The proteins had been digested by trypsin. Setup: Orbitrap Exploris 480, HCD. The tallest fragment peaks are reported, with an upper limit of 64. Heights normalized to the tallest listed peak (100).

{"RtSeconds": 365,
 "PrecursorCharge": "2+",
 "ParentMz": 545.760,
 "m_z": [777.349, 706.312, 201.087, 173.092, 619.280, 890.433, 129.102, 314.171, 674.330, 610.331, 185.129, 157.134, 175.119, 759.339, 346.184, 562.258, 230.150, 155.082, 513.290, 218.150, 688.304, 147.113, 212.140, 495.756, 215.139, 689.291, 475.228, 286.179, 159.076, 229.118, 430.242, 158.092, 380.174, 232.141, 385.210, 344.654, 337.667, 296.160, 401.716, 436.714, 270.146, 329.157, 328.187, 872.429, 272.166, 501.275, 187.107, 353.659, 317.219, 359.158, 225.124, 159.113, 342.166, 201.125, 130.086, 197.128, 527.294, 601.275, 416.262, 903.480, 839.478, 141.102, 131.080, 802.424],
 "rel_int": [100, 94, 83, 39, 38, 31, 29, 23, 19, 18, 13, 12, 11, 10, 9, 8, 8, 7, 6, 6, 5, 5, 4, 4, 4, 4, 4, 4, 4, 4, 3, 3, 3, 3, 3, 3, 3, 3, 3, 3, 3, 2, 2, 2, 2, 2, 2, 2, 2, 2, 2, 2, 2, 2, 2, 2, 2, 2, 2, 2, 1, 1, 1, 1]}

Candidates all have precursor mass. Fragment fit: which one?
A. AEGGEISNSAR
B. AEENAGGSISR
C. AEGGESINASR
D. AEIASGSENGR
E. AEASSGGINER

D; AEIASGSENGR. Matched b and y ions: 3 for A, 3 for B, 3 for C, 13 for D and 4 for E.

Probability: 99%
Peak identities: 131.080: internal AS-CO, 157.134: internal IA-CO, 158.092: y1-NH3, 159.076: internal AS, 173.092: a2, 175.119: y1, 185.129: internal IA, 201.087: b2, 232.141: y2, 286.179: a3, 296.160: b3-H2O, 314.171: b3, 329.157: y3-NH3, 344.654: y7-H2O++, 346.184: y3, 353.659: y7++, 380.174: y8-H2O++, 385.210: b4, 436.714: y9-H2O++, 475.228: y4, 562.258: y5, 601.275: y6-H2O, 619.280: y6, 688.304: y7-H2O, 689.291: y7-NH3, 706.312: y7, 759.339: y8-H2O, 777.349: y8, 872.429: y9-H2O, 890.433: y9